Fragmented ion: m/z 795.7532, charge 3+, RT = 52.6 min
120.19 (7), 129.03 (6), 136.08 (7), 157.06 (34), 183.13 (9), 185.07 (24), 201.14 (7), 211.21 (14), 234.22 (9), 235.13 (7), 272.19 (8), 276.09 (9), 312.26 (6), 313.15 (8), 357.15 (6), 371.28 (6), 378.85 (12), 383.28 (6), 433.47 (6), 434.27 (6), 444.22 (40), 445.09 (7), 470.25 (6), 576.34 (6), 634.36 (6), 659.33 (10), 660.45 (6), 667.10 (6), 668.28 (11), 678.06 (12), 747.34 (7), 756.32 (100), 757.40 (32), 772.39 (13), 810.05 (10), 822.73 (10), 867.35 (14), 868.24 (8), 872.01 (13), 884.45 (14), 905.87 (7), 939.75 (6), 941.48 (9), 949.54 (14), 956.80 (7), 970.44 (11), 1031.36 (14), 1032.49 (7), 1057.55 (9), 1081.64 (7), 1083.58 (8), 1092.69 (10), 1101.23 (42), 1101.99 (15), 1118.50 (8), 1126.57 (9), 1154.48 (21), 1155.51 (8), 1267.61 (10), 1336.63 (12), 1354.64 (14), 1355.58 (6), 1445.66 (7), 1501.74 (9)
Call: AISSEGARPAVDLSFQPSQPLSK
How sure: firm
Mass error: +1.8 ppm
Explained intensity: 70%
Bond coverage: 13 of 22
From protein: Tuberin (Tsc2, Q61037)
Species: Mus musculus
Peak labels:
120.19 → immonium F
129.03 → y1-H2O
157.06 → a2
185.07 → b2
234.22 → y2
272.19 → b3
378.85 → y7^2+
444.22 → y4
445.09 → y4 isotope
470.25 → b5-H2O
634.36 → b13^2+
659.33 → y6
660.45 → y6 isotope
678.06 → b14^2+
756.32 → y7
757.40 → y7 isotope
772.39 → b8
867.35 → y8-NH3
868.24 → y8-NH3 isotope
884.45 → y8
949.54 → y18^2+
1031.36 → y9
1032.49 → y9 isotope
1057.55 → y20^2+
1101.23 → y21^2+
1118.50 → y10
1126.57 → a12
1154.48 → b12
1155.51 → b12 isotope
1267.61 → b13
1336.63 → b14-H2O
1354.64 → b14
1355.58 → b14 isotope
1445.66 → y13
1501.74 → b15

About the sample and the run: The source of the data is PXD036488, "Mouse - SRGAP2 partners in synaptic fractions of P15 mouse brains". Origin (species): Mus musculus. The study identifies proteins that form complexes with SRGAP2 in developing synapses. Sample conditions: strain: Swiss; material: brain synaptic membrane fraction; time: postnatal day 15; extract: co-immunoprecipitation, on-bead tryptic digest. Digestion was done with trypsin. Which instrument and fragmentation? Orbitrap Fusion and HCD. MS2 resolution: low (0.5 m/z tolerance).